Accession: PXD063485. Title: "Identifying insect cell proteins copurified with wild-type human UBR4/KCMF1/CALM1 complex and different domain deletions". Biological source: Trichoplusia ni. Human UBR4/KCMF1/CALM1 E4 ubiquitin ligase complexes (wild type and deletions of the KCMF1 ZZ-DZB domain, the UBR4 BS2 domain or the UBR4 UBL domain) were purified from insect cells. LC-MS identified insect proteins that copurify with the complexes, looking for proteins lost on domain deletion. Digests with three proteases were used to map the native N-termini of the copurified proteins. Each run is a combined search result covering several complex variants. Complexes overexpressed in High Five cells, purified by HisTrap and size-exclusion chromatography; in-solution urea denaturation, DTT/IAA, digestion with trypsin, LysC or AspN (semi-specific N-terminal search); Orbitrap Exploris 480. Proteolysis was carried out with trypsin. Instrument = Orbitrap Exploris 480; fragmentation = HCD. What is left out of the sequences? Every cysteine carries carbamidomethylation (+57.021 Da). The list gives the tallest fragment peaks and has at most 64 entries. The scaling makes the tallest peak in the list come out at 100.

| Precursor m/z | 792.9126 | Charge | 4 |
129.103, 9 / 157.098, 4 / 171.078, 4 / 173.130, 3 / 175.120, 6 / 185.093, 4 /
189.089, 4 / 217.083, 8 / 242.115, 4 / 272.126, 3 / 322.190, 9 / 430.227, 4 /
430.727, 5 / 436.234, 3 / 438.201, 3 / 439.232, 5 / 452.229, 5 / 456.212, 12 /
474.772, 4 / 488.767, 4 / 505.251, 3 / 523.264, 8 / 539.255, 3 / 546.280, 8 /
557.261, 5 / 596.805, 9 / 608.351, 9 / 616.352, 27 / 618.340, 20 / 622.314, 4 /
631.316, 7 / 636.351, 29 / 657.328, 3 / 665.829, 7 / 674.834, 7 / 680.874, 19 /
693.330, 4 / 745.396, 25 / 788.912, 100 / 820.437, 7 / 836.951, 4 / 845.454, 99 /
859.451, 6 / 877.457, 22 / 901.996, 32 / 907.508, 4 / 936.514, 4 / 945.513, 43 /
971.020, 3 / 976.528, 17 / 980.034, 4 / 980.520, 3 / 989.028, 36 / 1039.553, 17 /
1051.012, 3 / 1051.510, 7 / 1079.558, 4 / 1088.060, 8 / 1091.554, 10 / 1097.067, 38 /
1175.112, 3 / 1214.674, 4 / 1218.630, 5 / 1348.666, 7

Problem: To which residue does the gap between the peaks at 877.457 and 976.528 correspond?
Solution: The observed gap, 99.071, agrees with the residue mass of valine (V), 99.068.

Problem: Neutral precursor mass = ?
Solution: The calculation (m/z − 1.00728) × 4 returns 3167.621 Da.

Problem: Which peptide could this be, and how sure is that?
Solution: AIHGGSLPSGVDTSSLLSEEPARGAGYLATVR
How sure: 99%

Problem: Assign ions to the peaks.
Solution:
788.912,y15 2+
845.454,y16 2+
945.513,y18 2+
1097.067,y21 2+
989.028,y19 2+
901.996,y17 2+
636.351,b7
616.352,y12 2+
745.396,y14 2+
877.457,b10
618.340,b7-H2O
680.874,y13 2+
976.528,b11
1039.553,y20 2+
456.212,internal PSGVD
1091.554,b12
129.103,internal GV-CO
608.351,a7
596.805,b13 2+
322.190,b3
523.264,b6
546.280,b12 2+
1088.060,y21-H2O 2+
217.083,internal DT
674.834,b15-H2O 2+
631.316,b14-H2O 2+
1348.666,b15-H2O
820.437,b9
175.120,y1
859.451,b10-H2O
557.261,internal PSGVDT
439.232,b10 2+
1218.630,y24 2+
430.727,b10-H2O 2+ iso1
430.227,b10-H2O 2+
189.089,internal TS
907.508,y9
242.115,internal PSG
185.093,internal PS
1214.674,y12-NH3
171.078,internal TS-H2O
488.767,b11 2+
157.098,internal GV
936.514,y18-H2O 2+
272.126,internal GVD
436.234,b5
505.251,b6-H2O
1175.112,y23 2+
980.520,y19-NH3 2+

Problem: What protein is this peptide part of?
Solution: Uncharacterized protein LOC113496765 (LOC113496765, A0A7E5VU75), residues 167 to 198; it is shared, with other genes numbering 1.

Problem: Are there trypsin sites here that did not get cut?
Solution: 1, C-terminal to R23.

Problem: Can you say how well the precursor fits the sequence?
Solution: From the calculated m/z, 792.9126, an error of +0.1 ppm follows.

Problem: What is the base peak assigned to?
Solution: The peak at m/z 788.912 belongs to y15 2+, i.e. the last 15 residues (SEEPARGAGYLATVR), charge 2+.